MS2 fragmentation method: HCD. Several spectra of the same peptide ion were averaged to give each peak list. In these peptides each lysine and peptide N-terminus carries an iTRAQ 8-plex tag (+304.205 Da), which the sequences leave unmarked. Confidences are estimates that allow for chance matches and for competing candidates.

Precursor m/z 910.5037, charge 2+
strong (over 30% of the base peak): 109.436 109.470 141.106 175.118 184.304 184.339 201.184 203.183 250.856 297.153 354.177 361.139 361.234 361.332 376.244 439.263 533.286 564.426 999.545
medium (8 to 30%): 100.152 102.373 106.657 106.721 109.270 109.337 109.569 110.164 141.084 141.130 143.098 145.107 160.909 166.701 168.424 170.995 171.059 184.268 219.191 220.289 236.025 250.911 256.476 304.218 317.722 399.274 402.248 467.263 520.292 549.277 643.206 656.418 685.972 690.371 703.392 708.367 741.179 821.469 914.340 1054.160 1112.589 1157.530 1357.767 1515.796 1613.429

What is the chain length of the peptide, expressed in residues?
16 amino acid residues.

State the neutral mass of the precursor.
Take the m/z, subtract 1.00728, multiply what remains by 2, and you get 1818.993 Da.

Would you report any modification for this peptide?
No, none.

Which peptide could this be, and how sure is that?
ASGTSLPAQGLMGLGR [very high]

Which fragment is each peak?
mz,ion
175.118,y1
297.153,PAQ internal
354.177,PAQG internal
376.244,b1
402.248,y4
467.263,PAQGL internal
520.292,b3
533.286,y5
690.371,b5-H2O
703.392,y7
708.367,b5
821.469,b6
999.545,y10

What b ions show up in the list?
b1, b3, b5 and b6.